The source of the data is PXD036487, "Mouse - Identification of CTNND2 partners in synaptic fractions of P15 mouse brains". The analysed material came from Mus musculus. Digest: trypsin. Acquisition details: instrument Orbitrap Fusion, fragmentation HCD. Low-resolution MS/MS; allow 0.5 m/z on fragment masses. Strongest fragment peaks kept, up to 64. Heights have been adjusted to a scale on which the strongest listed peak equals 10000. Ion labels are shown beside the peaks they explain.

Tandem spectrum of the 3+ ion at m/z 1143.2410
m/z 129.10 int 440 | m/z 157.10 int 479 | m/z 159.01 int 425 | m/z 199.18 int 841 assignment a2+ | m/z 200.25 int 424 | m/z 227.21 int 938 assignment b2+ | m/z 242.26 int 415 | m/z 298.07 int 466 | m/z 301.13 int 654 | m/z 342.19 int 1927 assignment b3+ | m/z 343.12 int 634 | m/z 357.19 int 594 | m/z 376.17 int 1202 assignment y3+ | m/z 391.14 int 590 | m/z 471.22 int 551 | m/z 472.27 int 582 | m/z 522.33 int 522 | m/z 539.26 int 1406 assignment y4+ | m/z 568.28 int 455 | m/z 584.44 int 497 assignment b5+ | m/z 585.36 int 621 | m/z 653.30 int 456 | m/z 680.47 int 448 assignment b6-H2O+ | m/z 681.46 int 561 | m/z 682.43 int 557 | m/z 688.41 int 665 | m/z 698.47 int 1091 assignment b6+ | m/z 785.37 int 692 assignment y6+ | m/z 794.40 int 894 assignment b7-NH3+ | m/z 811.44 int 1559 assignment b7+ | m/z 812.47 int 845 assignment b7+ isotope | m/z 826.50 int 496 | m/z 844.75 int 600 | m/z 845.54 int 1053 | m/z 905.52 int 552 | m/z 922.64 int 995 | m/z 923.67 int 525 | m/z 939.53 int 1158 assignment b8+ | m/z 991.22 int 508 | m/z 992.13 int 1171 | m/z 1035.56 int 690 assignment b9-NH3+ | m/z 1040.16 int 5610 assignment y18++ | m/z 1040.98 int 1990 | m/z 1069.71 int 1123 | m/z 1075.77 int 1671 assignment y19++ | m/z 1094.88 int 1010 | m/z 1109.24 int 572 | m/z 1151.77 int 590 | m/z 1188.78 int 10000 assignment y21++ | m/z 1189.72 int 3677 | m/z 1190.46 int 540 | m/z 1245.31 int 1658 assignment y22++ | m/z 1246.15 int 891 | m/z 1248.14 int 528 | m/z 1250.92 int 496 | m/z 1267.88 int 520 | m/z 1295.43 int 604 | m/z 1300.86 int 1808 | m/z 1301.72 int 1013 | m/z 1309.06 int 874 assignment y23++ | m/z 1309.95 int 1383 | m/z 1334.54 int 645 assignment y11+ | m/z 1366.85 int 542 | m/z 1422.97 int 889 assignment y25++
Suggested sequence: LLDLENIQIPEAPPPVPKEPSSYDFVYHYG [confident]
Modified residues: none
Calculated monoisotopic mass: 3426.7024 Da
Share of listed intensity explained: 52%
Cleavages seen: 13 of 29
Protein: Engulfment and cell motility protein 2 (Elmo2, Q8BHL5)
Residues: 703-732
Organism: Mus musculus
Observed mass: 3426.701 Da
Stretches of unproven order: L4-E5, P10-E11, P13-E19, P20-D24, F25-V26, H28-G30